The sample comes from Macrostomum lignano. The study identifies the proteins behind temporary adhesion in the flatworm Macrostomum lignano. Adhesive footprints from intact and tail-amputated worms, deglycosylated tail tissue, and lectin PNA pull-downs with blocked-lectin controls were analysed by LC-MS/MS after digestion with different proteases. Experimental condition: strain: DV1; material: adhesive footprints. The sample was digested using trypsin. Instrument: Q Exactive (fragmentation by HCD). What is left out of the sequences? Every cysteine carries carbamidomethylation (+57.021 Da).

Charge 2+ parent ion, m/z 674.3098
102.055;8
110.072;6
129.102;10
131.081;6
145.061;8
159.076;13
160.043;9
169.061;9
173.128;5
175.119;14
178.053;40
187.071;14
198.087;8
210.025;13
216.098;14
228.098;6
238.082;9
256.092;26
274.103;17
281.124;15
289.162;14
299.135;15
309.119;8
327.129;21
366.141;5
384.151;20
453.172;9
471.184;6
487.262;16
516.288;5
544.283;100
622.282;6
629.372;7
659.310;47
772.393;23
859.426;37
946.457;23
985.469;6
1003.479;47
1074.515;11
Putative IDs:
1. EGSAGSSLDGPTGGR: confident, 99%
Mods: none | Bond coverage: 11 of 14 | Neutral mass: 1346.605 Da | Residues the ladder does not order: E1-G2, P11-T12
Identified fragments: a1 (102.055), internal GS (145.061), a2 (159.076), b2-18 (169.061), y1 (175.119), b2 (187.071), internal GSA-18 (198.087), internal GSA (216.098), b3-18 (256.092), b3 (274.103), y3 (289.162), b4-18 (327.129), b5-18 (384.151), b6-18 (471.184), y5 (487.262), y6 (544.283), y7 (659.310), y8 (772.393), y9 (859.426), y10 (946.457), y11-18 (985.469), y11 (1003.479), y12 (1074.515)